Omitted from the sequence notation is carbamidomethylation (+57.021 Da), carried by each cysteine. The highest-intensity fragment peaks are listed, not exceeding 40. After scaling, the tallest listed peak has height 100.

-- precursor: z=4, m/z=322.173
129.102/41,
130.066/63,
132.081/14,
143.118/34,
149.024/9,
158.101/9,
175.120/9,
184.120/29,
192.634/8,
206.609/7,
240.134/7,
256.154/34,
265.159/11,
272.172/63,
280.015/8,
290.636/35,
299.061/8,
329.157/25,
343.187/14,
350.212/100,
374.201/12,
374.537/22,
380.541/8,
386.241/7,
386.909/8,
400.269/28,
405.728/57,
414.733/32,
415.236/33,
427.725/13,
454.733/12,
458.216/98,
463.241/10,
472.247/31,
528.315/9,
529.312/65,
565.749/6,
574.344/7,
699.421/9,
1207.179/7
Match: RWDQ[Deamidated]GLEKPR (confidence 99%)
Mods: deamidation on Q4 | Chemical formula: C56H88N18O17 | Monoisotopic mass: 1284.6575 Da | Explained intensity: 59% | Backbone bonds with an ion: 7 of 9 | Protein: Protein flightless-1 homolog (FLII, Q13045) | Protein positions: 475-484 | Organism: Homo sapiens | Order taken from the database: R1-W2, G5-L6
Labelled peaks:
129.102/41 [unknown],
130.066/63 [unknown],
132.081/14 [unknown],
143.118/34 [unknown],
149.024/9 [unknown],
158.101/9 [unknown],
175.120/9 [y1],
184.120/29 [unknown],
192.634/8 [unknown],
206.609/7 [unknown],
240.134/7 [unknown],
256.154/34 [y4-H2O++],
265.159/11 [y4++],
272.172/63 [y2],
280.015/8 [unknown],
290.636/35 [unknown],
299.061/8 [unknown],
329.157/25 [unknown],
343.187/14 [b2],
350.212/100 [y6++],
374.201/12 [unknown],
374.537/22 [unknown],
380.541/8 [unknown],
386.241/7 [unknown],
386.909/8 [unknown],
400.269/28 [y3],
405.728/57 [y7-H2O++],
414.733/32 [y7++],
415.236/33 [y7++ M+1],
427.725/13 [unknown],
454.733/12 [unknown],
458.216/98 [b3],
463.241/10 [y8-H2O++],
472.247/31 [y8++],
528.315/9 [unknown],
529.312/65 [y4],
565.749/6 [unknown],
574.344/7 [unknown],
699.421/9 [y6],
1207.179/7 [unknown]

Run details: organism=Homo sapiens. The sample was digested using trypsin. The experiment used HCD for fragmentation.